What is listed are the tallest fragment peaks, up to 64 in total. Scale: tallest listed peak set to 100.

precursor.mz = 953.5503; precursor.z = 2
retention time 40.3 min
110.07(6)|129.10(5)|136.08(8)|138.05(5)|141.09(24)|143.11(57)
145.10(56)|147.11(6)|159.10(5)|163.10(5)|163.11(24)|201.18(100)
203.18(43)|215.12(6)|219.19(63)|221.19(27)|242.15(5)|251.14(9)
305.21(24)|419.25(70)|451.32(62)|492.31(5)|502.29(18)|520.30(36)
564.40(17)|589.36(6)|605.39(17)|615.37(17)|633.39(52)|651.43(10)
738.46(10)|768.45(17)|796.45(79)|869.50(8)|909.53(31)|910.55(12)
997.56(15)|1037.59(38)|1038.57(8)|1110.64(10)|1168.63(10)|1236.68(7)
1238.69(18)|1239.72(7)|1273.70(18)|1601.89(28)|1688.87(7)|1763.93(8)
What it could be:
#1 [iTRAQ8plex]-NTLYLQMSSLK[iTRAQ8plex] (prob. 0.99)
Calculated monoisotopic mass: 1905.0855 Da; Mass error: +0.3 ppm; Share of listed intensity explained: 52%; Backbone bonds with an ion: 10 of 10; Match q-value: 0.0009; Residues whose order the peaks leave open: none
Marked peaks:
- imm. Y, 136.08
- internal LQ, 242.15
- intact tag, 305.21
- b1, 419.25
- y1, 451.32
- a2, 492.31
- b2-H2O, 502.29
- b2, 520.30
- y2, 564.40
- a3, 605.39
- b3-H2O, 615.37
- b3, 633.39
- y3, 651.43
- y4, 738.46
- a4, 768.45
- b4, 796.45
- y5, 869.50
- b5, 909.53
- y6, 997.56
- b6, 1037.59
- y7, 1110.64
- b7, 1168.63
- y8, 1273.70

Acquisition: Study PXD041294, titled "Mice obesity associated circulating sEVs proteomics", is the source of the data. Experimental condition: organism: Mus musculus; strain: C57BL/6; material: circulating small extracellular vesicles from blood; extract: ultracentrifugation-purified small extracellular vesicles, tryptic peptides; diet: control diet and high fat diet samples mixed (iTRAQ). enzyme=trypsin. Spectrometer: Q Exactive.